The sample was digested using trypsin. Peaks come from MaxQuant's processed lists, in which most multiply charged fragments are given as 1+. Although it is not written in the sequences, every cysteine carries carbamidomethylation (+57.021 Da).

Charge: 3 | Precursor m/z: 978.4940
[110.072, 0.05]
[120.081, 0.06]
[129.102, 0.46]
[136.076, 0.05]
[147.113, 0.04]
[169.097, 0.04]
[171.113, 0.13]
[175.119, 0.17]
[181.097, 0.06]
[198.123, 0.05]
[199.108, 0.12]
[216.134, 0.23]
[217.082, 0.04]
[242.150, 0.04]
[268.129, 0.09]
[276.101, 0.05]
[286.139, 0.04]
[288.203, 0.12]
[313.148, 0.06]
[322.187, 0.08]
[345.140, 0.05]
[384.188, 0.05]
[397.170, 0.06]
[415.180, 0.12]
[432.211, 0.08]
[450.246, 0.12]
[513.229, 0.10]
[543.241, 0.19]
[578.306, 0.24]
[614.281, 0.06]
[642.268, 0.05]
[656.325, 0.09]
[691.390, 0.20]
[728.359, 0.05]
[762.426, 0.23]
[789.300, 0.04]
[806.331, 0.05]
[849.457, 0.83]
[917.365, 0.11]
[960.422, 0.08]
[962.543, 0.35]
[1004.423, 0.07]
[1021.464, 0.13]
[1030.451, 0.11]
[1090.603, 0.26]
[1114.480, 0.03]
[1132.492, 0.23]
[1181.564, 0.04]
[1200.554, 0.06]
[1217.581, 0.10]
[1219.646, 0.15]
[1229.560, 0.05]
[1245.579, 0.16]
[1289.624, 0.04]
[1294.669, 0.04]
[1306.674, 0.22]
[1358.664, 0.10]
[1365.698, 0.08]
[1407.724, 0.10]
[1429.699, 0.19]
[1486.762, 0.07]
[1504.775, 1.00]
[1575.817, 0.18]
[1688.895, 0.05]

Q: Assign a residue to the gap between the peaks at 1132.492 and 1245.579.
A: Gap of 113.087 observed, consistent with residue mass 113.084 for leucine or isoleucine (L/I).

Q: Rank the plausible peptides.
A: SKPSQAEEM[+15.9949]QLLAPTSEQISAIQQFR [firm]

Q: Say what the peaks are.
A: y13 (1504.775), y7 (849.457), y8 (962.543), y9 (1090.603), y4 (578.306), b2 (216.134), y6 (762.426), b10 (1132.492), y11 (1306.674), y5 (691.390), PTSEQ internal (543.241), b13 (1429.699), y14 (1575.817), y1 (175.119), b11 (1245.579), y10 (1219.646), b2-NH3 (199.108), PTSE internal (415.180), y3 (450.246), y12 (1407.724), a11 (1217.581), b12 (1358.664), PSQAE internal (513.229), PTSEQI internal (656.325), PTS-H2O internal (268.129), b13-CH4SO (1365.698), y2 (322.187), y13-H2O (1486.762), imm F (120.081), PSQ internal (313.148), PSQA internal (384.188), SEQ internal (345.140), b7 (728.359), y15 (1688.895), M[+15.9949]Q internal (276.101), b2-H2O (198.123), QL internal (242.150), PTS internal (286.139), AP internal (169.097), SE internal (217.082), b12-CH4SO (1294.669), b10-H2O (1114.480)

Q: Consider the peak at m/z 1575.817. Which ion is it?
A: The ion y14 gives the peak at m/z 1575.817; it corresponds to the last 14 residues (APTSEQISAIQQFR), charge 1+.

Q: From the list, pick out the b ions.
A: b2, b7, b10, b11, b12 and b13.

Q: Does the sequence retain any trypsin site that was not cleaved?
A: It has none.